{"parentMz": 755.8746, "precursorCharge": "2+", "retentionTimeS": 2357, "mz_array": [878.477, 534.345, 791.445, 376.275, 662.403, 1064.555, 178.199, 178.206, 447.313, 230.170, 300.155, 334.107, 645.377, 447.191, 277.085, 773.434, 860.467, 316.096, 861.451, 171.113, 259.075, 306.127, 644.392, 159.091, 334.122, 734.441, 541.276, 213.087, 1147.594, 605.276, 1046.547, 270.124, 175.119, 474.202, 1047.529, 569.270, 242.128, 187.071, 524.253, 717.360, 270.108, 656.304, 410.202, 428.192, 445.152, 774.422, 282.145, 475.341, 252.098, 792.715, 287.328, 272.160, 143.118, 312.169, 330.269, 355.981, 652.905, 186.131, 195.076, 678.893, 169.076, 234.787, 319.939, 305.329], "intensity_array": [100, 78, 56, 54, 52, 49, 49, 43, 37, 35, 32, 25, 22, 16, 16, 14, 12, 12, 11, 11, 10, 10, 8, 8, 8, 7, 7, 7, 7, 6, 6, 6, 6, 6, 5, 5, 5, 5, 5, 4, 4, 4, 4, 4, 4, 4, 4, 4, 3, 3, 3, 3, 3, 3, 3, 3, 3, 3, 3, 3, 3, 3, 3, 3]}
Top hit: LGEM(+15.99)WSEQSAK(+229.16)
Chance of being right: 99%
PTMs: oxidation on M4 and a TMT 6/10/11-plex tag on K11; Mass error: +0.7 ppm; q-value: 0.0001; Protein's organism: Mus musculus
Annotation: 376.275 [y1], 447.313 [y2], 534.345 [y3], 662.403 [y4], 791.445 [y5], 878.477 [y6], 1064.555 [y7], 171.113 [b2], 300.155 [b3], 447.191 [b4], 644.392 [y4-H2O], 645.377 [y4-NH3], 773.434 [y5-H2O], 774.422 [y5-NH3], 860.467 [y6-H2O], 861.451 [y6-NH3], 1046.547 [y7-H2O], 1047.529 [y7-NH3], 1147.594 [y8-CH4SO], 282.145 [b3-H2O], 569.270 [b5-CH4SO], 656.304 [b6-CH4SO], 143.118 [a2], 272.160 [a3], 187.071 [internal-GE], 259.075 [internal-EM(+15.99)-H2O], 277.085 [internal-EM(+15.99)], 306.127 [internal-M(+15.99)W-CO], 316.096 [internal-GEM(+15.99)-H2O], 334.107 [internal-GEM(+15.99)], 334.122 [internal-M(+15.99)W], 159.091 [immonium W], 230.170 [tag ion]

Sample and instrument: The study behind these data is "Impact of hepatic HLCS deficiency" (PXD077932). The sample was sourced from Mus musculus. Sample conditions: run type: fraction series; material: liver; genotype: Hlcs floxed; time: 24 h fasted; tmt mix: eGFP-injected control and iCre-injected Hlcs liver knockout; fraction: 4. Enzyme used for proteolysis: trypsin. Fragmentation was carried out by HCD, with Orbitrap Fusion Lumos as the instrument.